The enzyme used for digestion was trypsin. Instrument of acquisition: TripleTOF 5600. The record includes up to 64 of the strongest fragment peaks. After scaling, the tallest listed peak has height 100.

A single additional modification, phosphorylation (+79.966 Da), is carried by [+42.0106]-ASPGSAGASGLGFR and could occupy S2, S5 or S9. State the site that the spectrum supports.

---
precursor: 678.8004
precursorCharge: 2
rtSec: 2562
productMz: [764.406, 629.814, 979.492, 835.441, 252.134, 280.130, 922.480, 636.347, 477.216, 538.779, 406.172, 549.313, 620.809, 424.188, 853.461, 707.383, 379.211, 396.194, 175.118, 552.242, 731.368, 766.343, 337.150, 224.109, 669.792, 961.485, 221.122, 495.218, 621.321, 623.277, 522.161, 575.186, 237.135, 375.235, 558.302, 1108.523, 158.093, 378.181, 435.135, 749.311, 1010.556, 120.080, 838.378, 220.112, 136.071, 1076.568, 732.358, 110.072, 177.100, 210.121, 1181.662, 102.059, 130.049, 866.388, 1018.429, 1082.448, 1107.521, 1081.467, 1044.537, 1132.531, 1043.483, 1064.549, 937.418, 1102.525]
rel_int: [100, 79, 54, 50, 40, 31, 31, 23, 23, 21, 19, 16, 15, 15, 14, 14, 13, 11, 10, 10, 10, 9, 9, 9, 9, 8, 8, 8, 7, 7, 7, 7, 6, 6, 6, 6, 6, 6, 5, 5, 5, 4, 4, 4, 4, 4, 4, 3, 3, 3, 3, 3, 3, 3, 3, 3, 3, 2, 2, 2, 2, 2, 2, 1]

There is a fit between y_12(2+) at 538.779, y_10 at 922.480 and y_11 at 979.492 and S2, and none between y_12(2+) at 538.779, y_10 at 922.480 and y_11 at 979.492 and S5. Take y_8 at 764.406, y_9 at 835.441 and y_11 at 979.492: this evidence fits S2 and not S9. The modification sits at S2, so the peptide is [+42.0106]-AS[+79.9663]PGSAGASGLGFR.

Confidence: 0.99
Peaks accounted for: Imm-F 120.080, y_1-NH3 158.093, y_1 175.118, b_3-H3PO4 280.130, b_4-H3PO4 337.150, y_3 379.211, b_5-H3PO4 424.188, b_4 435.135, b_6-H3PO4 495.218, b_5 522.161, y_12(2+) 538.779, y_5 549.313, b_7-H3PO4 552.242, b_6-H2O 575.186, b_8-H3PO4 623.277, prec-H3PO4(2+) 629.814, y_6 636.347, prec-H2O(2+) 669.792, y_7 707.383, y_8 764.406, y_9 835.441, y_10 922.480, y_11-H2O 961.485, y_11 979.492, y_12 1076.568